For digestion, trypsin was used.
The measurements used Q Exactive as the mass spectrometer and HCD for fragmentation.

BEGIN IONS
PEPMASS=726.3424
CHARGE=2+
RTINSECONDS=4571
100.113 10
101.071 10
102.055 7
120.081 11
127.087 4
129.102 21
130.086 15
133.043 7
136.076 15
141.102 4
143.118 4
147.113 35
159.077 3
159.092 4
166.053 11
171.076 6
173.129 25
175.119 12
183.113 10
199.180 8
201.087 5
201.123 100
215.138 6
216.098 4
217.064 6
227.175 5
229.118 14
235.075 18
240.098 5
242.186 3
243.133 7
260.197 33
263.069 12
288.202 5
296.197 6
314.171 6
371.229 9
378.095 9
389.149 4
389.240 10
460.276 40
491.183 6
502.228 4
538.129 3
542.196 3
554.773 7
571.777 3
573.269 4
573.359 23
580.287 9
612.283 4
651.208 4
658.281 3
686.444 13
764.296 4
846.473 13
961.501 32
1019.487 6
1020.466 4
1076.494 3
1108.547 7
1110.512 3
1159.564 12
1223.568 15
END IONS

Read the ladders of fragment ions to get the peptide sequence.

Precursor m/z = 726.3424, charge = 2+, neutral mass = 1450.670 Da.

The y ions, taken from the C-terminus, build up from water plus a proton (19.018):
y1 147.113: +128.095 = K
y2 260.197: +113.084 = L/I
y3 389.240: +129.043 = E
y4 460.276: +71.036 = A
y5 573.359: +113.083 = L/I
y6 686.444: +113.085 = L/I
y7 846.473: +160.029 = C(+57.02)
y8 961.501: +115.028 = D
y9 1108.547: +147.046 = M(+15.99)
y10 1223.568: +115.021 = a gap consistent with D
Remaining mass between the last y ion and MH+: 228.11 = a gap (could be D + L/I, or E + V, or M + P, in either order)

b series, read from the N-terminus, beginning at a proton (1.007):
b2 229.118: +228.111 = a gap (could be D + L/I, or E + V, or M + P, in either order)
b4 491.183: +262.065 = a gap (could be D + M(+15.99), or M + M, in either order)

What the steps support is [228.111][115.021]M[+15.9949]DC[+57.0215]LLAELK; they leave the rest open. I and L are not distinguished.

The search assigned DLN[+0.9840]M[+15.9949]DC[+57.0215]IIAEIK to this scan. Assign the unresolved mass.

- DL: calculated 228.111, observed 228.111
- N[+0.9840]: calculated 115.027, observed 115.021
Its calculated mass is 1450.668 Da, and the precursor gives 1450.670.

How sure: near certain
Labelled peaks: 102.06 (Imm-E), 129.10 (y(1)-H2O), 130.09 (y(1)-NH3), 133.04 (Imm-C(cam)), 147.11 (y(1)), 199.18 (internal II-CO), 201.09 (internal AE), 201.12 (a(2)), 215.14 (internal EI-CO), 227.18 (internal II), 229.12 (b(2)), 235.08 (internal N[+0.9840]M[+15.9949]-CO), 242.19 (y(2)-H2O), 243.13 (internal EI), 260.20 (y(2)), 263.07 (internal N[+0.9840]M[+15.9949]), 314.17 (internal IAE), 371.23 (y(3)-H2O), 378.10 (internal N[+0.9840]M[+15.9949]D), 389.15 (internal DC[+57.0215]I), 389.24 (y(3)), 460.28 (y(4)), 491.18 (b(4)), 538.13 (internal N[+0.9840]M[+15.9949]DC[+57.0215]), 554.77 (y(9)++), 573.36 (y(5)), 580.29 (y(10)-CH4SO++), 612.28 (y(10)++), 686.44 (y(6)), 846.47 (y(7)), 961.50 (y(8)), 1108.55 (y(9)), 1159.56 (y(10)-CH4SO), 1223.57 (y(10))